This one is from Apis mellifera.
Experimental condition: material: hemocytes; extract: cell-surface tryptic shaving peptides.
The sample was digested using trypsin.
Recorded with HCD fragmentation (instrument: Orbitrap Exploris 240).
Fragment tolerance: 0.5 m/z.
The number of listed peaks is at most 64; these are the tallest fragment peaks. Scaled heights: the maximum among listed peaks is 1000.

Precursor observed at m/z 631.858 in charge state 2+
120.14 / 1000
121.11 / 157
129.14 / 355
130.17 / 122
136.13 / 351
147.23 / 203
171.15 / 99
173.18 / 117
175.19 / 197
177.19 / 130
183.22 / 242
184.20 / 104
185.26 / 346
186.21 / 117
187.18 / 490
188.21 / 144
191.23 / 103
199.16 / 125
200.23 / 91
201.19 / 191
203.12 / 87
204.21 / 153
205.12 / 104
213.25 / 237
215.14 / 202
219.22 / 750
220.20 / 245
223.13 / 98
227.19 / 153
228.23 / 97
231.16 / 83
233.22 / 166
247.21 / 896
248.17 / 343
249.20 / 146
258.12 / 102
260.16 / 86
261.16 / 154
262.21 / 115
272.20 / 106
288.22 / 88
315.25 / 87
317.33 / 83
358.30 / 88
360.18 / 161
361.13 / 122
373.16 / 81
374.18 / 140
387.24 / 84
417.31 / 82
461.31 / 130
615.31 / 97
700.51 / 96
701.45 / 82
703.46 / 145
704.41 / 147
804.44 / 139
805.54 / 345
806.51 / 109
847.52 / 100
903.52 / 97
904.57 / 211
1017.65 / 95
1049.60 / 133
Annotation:
* 147.23 = y1
* 204.21 = y2
* 317.33 = y3
* 374.18 = y4
* 461.31 = y5
* 288.22 = y6^2
* 703.46 = y8
* 804.44 = y9
* 903.52 = y10
* 247.21 = b2
* 360.18 = b3
* 129.14 = y1-H2O
* 187.18 = y2-NH3
* 219.22 = a2
* 120.14 = F immonium
Proposed peptide: VFIVTGANSGIGK, probability 99%
Modifications: none
Elemental formula: C57H95N15O17
Monoisotopic mass: 1261.7030 Da
Backbone bonds with an ion: 10 of 12
Source protein: Retinol dehydrogenase 11 (413869, A0A7M7R6Y5)
Taxon: Apis mellifera